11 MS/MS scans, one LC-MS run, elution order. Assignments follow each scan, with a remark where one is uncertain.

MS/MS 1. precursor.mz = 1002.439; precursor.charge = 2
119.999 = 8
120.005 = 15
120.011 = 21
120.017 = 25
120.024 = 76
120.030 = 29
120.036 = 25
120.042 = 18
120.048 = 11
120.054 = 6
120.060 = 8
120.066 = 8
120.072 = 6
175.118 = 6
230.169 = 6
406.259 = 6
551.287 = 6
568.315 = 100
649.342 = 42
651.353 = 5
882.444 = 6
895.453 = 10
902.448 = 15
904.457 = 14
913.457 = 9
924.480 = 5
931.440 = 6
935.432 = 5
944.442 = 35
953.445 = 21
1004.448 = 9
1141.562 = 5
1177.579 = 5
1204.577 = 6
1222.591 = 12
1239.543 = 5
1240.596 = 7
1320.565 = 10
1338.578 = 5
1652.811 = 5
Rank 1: (tmtpro)-TQDPSS(ph)PGTT(ph)PPQAR
Confidence in the match: about even
Runners-up: (tmtpro)-TQDPS(ph)SPGTT(ph)PPQAR, less likely
Same sequence; the site is what is uncertain.
Observed mass: 2002.863 Da
Peak assignments, assuming the first: 175.118 = y1, 406.259 = b1, 551.287 = y5-NH3, 568.315 = y5, 649.342 = b3, 651.353 = y6-H3PO4, 902.448 = b6-H3PO4, 953.445 = prec-H3PO4²⁺, 1004.448 = y9, 1338.578 = b10-H3PO4

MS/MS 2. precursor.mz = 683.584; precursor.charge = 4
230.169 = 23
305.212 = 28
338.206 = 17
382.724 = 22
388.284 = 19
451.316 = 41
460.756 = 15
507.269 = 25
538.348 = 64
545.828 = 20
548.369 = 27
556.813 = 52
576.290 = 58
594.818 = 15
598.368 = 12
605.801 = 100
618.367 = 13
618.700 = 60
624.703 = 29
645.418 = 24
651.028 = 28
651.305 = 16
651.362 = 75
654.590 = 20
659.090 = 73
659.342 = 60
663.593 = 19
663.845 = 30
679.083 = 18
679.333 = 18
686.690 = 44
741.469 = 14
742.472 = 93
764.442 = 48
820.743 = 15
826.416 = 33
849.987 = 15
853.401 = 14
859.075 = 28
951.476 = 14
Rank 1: (tmtpro)-SDS(ph)PENK(tmtpro)YSDSTGHSK(tmtpro)
Confidence in the match: highly likely
Observed mass: 2730.307 Da
Peak assignments: 305.212 = cleaved tag, 338.206 = y3²⁺, 451.316 = y1, 460.756 = y6²⁺, 507.269 = b2, 538.348 = y2, 576.290 = b3-H3PO4, 659.090 = prec-H3PO4⁴⁺, 659.342 = prec-H3PO4⁴⁺ M+1, 679.083 = prec-H2O⁴⁺, 679.333 = prec-NH3⁴⁺, 686.690 = y13³⁺

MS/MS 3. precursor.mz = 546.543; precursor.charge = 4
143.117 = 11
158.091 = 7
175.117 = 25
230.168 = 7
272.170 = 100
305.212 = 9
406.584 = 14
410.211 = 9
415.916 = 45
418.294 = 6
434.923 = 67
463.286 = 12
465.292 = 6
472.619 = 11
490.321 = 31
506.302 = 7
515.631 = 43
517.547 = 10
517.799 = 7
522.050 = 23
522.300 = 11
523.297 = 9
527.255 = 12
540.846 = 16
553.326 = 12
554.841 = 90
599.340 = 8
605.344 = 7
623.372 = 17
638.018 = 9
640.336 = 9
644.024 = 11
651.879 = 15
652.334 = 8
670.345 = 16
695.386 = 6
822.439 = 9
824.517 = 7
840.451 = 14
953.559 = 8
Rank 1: (tmtpro)-LK(tmtpro)EEHGIELSS(ph)PR
Confidence in the match: more likely than not
Runners-up: (tmtpro)-LK(tmtpro)EEHGIELS(ph)SPR, less likely
Same sequence; the site is what is uncertain.
Observed mass: 2182.143 Da
Peak assignments, assuming the first: 158.091 = y1-NH3, 175.117 = y1, 272.170 = y2, 305.212 = cleaved tag, 415.916 = b5³⁺, 418.294 = b1, 434.923 = b6³⁺, 472.619 = b7³⁺, 490.321 = b3²⁺, 515.631 = b8³⁺, 522.050 = prec-H3PO4⁴⁺, 522.300 = prec-H3PO4⁴⁺ M+1, 553.326 = b9³⁺, 554.841 = b4²⁺, 623.372 = b5²⁺, 651.879 = b6²⁺, 840.451 = y8-H3PO4

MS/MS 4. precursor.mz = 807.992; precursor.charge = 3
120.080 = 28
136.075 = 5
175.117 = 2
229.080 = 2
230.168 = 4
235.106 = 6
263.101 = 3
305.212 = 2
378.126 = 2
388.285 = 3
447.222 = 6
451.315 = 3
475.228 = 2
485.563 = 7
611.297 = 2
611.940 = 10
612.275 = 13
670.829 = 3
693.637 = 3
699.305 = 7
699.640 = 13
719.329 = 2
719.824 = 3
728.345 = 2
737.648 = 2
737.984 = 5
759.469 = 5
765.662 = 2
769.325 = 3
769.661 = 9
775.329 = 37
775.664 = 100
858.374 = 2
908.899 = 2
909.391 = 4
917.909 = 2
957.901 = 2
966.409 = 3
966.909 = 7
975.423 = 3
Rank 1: (ac)-ADFDTYDDRAYSSFGGGRGS(ph)R
Confidence in the match: less likely
Runners-up: (ac)-ADFDTYDDRAYS(ph)SFGGGRGSR, less likely; (ac)-ADFDTYDDRAYSS(ph)FGGGRGSR, less likely; (ac)-ADFDTYDDRAY(ph)SSFGGGRGSR, less likely
Same sequence; the site is what is uncertain.
Observed mass: 2420.954 Da
Peak assignments, assuming the first: 120.080 = imm. F, 136.075 = imm. Y, 175.117 = y1, 229.080 = b2, 475.228 = y10-H3PO4²⁺, 719.329 = y13²⁺, 719.824 = y13²⁺ M+1, 775.329 = prec-H3PO4³⁺, 775.664 = prec-H3PO4³⁺ M+1, 957.901 = y17-NH3²⁺, 966.409 = y17²⁺

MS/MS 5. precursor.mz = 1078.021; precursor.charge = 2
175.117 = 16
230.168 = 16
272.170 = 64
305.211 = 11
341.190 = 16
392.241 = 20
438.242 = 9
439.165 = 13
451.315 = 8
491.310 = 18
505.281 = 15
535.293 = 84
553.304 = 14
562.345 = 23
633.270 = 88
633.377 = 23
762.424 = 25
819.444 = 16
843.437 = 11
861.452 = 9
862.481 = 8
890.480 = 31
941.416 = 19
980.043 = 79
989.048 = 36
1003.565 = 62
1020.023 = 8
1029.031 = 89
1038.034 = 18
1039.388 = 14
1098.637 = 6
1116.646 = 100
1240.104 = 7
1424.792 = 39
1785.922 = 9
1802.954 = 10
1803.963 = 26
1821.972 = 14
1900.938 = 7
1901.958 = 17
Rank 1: (tmtpro)-SVAAEGALLPQT(ph)PPS(ph)PR
Confidence in the match: almost certain
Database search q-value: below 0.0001
Observed mass: 2154.027 Da
Peak assignments: 175.117 = y1, 272.170 = y2, 305.211 = cleaved tag, 341.190 = y3-H3PO4, 392.241 = b1, 438.242 = y4-H3PO4, 439.165 = y3, 491.310 = b2, 535.293 = y5-H3PO4, 562.345 = b3, 633.270 = y5, 633.377 = b4, 762.424 = b5, 819.444 = b6, 862.481 = a7, 890.480 = b7, 941.416 = y8-H3PO4, 1003.565 = b8, 1029.031 = prec-H3PO4²⁺, 1039.388 = y8, 1098.637 = b9-H2O, 1116.646 = b9, 1424.792 = b12-H3PO4

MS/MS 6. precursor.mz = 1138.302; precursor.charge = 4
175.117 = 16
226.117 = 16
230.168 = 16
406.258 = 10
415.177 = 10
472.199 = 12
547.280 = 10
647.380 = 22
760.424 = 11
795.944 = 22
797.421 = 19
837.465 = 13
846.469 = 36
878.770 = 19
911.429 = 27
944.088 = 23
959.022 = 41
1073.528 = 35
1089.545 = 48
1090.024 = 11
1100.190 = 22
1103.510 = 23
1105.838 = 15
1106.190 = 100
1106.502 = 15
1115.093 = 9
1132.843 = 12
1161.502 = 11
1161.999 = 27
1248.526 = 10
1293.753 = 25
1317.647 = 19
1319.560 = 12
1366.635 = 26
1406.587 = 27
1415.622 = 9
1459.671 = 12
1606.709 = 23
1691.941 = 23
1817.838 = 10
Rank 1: (tmtpro)-NK(tmtpro)IEEAPEATPQPSQPGPSS(ph)PISLSAEEENAEGEVSR
Confidence in the match: more likely than not
Runners-up: (tmtpro)-NK(tmtpro)IEEAPEATPQPSQPGPS(ph)SPISLSAEEENAEGEVSR, less likely
Same sequence; the site is what is uncertain.
Observed mass: 4549.179 Da
Peak assignments, assuming the first: 175.117 = y1, 415.177 = internal-EGEV, 547.280 = y5, 647.380 = b6²⁺, 760.424 = b8²⁺, 795.944 = b9²⁺, 837.465 = b10-H2O²⁺, 846.469 = b10²⁺, 959.022 = b12²⁺, 1115.093 = b15²⁺, 1161.502 = y22²⁺, 1161.999 = y22²⁺ M+1, 1248.526 = y11, 1293.753 = b6, 1319.560 = y12, 1406.587 = y13, 1606.709 = y15, 1691.941 = b10

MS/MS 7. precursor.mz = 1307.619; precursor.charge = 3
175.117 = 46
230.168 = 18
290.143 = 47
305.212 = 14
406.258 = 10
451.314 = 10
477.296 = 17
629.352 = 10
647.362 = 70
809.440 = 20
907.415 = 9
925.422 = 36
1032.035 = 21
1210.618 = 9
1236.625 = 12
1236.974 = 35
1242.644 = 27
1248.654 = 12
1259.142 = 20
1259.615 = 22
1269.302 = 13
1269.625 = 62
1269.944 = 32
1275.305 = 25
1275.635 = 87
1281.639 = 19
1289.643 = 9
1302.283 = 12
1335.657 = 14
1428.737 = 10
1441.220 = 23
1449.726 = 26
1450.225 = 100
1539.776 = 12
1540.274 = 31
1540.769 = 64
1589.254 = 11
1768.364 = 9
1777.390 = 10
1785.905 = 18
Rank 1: (tmtpro)-TAST(ph)PT(ph)PPQTGGGLEPQANGETPQVAVIVRPDDR
Confidence in the match: about even
Runners-up: (tmtpro)-TAS(ph)TPT(ph)PPQTGGGLEPQANGETPQVAVIVRPDDR, less likely
Same sequence; the site is what is uncertain.
Observed mass: 3919.835 Da
Peak assignments, assuming the first: 175.117 = y1, 290.143 = y2, 305.212 = cleaved tag, 406.258 = b1, 477.296 = b2, 647.362 = b4-H3PO4, 925.422 = b6-H3PO4, 1441.220 = y28-NH3²⁺, 1449.726 = y28²⁺, 1539.776 = y30-H3PO4²⁺, 1540.274 = y30-H3PO4²⁺ M+1, 1540.769 = y30-H3PO4²⁺ M+2

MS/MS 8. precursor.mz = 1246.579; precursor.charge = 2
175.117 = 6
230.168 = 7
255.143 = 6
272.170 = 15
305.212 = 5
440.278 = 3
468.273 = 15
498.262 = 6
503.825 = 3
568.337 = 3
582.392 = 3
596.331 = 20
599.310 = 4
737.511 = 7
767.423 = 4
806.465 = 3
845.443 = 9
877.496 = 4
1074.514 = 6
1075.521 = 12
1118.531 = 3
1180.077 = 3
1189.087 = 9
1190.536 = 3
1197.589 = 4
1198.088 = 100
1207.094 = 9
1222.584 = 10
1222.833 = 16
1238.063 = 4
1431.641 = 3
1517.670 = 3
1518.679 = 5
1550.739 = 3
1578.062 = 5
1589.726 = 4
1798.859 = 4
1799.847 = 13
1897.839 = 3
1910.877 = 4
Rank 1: (tmtpro)-YQPLAS(ph)TASDNDFVTPEPR
Confidence in the match: about even
Runners-up: (tmtpro)-YQPLASTAS(ph)DNDFVTPEPR, less likely; (tmtpro)-YQPLAST(ph)ASDNDFVTPEPR, less likely
Same sequence; the site is what is uncertain.
Observed mass: 2491.143 Da
Peak assignments, assuming the first: 175.117 = y1, 255.143 = y2-NH3, 272.170 = y2, 305.212 = cleaved tag, 440.278 = a1, 468.273 = b1, 498.262 = y4, 568.337 = a2, 596.331 = b2, 599.310 = y5, 806.465 = b4, 845.443 = y7, 877.496 = b5, 1074.514 = y9, 1197.589 = prec-H3PO4²⁺, 1238.063 = prec-NH3²⁺, 1517.670 = y14-H3PO4, 1518.679 = y14-H3PO4 M+1, 1798.859 = y17-H3PO4

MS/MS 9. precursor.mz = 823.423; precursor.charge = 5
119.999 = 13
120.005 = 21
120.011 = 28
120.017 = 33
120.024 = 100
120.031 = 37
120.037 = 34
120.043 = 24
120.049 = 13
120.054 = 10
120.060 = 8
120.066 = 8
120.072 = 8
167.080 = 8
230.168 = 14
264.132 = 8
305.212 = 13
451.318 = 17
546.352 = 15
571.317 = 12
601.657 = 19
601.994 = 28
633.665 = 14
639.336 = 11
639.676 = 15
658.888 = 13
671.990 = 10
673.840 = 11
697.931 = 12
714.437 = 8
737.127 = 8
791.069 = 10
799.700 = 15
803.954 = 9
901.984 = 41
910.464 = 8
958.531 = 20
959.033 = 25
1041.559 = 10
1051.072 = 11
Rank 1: (tmtpro)-VK(tmtpro)EVHDELEDLPS(ph)PPPPLSPPPTTS(ph)PHK(tmtpro)
Confidence in the match: less likely
Runners-up: (tmtpro)-VK(tmtpro)EVHDELEDLPS(ph)PPPPLS(ph)PPPTTSPHK(tmtpro), less likely; (tmtpro)-VK(tmtpro)EVHDELEDLPSPPPPLS(ph)PPPTTS(ph)PHK(tmtpro), less likely
Same sequence; the site is what is uncertain.
Observed mass: 4112.079 Da
Peak assignments, assuming the first: 305.212 = cleaved tag, 451.318 = y1, 601.657 = b10³⁺, 601.994 = b10³⁺ M+1, 658.888 = b6²⁺, 901.984 = b10²⁺, 910.464 = y14-NH3²⁺, 958.531 = b11²⁺, 959.033 = b11²⁺ M+1, 1041.559 = b13-H3PO4²⁺

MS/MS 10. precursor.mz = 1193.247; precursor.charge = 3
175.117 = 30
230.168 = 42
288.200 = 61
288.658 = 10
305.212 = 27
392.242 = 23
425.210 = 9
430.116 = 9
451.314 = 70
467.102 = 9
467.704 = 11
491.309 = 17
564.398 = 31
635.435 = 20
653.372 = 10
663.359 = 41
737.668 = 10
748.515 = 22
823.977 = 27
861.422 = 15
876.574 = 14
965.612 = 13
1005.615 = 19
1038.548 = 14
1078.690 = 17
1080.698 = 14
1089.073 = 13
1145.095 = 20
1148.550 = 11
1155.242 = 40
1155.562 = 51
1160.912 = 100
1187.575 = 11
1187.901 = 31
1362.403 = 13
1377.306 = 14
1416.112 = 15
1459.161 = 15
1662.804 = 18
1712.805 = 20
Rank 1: (tmtpro)-SVGDES(ph)WEQTQEGDVGALYHEQLALK(tmtpro)
Confidence in the match: highly likely
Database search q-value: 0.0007
Observed mass: 3576.719 Da
Peak assignments: 305.212 = cleaved tag, 392.242 = b1, 451.314 = y1, 491.309 = b2, 564.398 = y2, 635.435 = y3, 653.372 = y8²⁺, 663.359 = b4, 748.515 = y4, 861.422 = b6-H3PO4, 876.574 = y5, 1005.615 = y6

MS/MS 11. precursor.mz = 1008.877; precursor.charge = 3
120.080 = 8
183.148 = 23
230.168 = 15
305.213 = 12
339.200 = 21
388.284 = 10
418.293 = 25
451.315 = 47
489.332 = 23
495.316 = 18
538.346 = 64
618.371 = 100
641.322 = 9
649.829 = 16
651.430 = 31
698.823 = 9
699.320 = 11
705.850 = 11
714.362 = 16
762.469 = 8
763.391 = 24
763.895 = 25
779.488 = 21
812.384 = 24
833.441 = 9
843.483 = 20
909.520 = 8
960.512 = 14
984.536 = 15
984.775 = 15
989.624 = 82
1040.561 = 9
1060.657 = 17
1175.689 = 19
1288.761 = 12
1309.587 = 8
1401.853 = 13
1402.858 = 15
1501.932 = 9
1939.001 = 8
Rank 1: (tmtpro)-LAEPQS(ph)QGNSQVLLDAPIQLSK(tmtpro)
Confidence in the match: highly likely
Runners-up: (tmtpro)-LAEPQSQGNS(ph)QVLLDAPIQLSK(tmtpro), less likely
Same sequence; the site is what is uncertain.
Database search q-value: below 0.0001
Observed mass: 3023.609 Da
Peak assignments, assuming the first: 305.213 = cleaved tag, 339.200 = internal-PIQ, 418.293 = b1, 451.315 = y1, 489.332 = b2, 495.316 = y6²⁺, 538.346 = y2, 618.371 = b3, 651.430 = y3, 762.469 = y4-NH3, 779.488 = y4, 843.483 = b5, 989.624 = y6, 1040.561 = b7-H3PO4, 1060.657 = y7, 1175.689 = y8, 1288.761 = y9, 1309.587 = b9, 1401.853 = y10, 1402.858 = y10 M+1

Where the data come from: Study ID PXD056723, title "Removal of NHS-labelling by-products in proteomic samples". Species listed for the study: Homo sapiens and Bos taurus. The study develops a post-labelling treatment to reverse over-labelling of serine, threonine and tyrosine residues by NHS-ester isobaric (TMT) reagents, aiming to improve identification and quantitation. A BSA/casein digest was treated with methanol, ammonium hydroxide, hydroxylamine or methylamine, and TMTpro-labelled Expi293 human cell peptides were quenched with Tris, hydroxylamine or methylamine, then pooled and phospho-enriched to test compatibility with phosphopeptides. Sample details: strain: Expi293; material: cell line tryptic peptides; treatment: pooled quench conditions; extract: phosphopeptide enriched (Zr IMAC); pooled channels: Tris, hydroxylamine, methylamine quench. The enzyme used for digestion was trypsin. Setup: Orbitrap Ascend, HCD.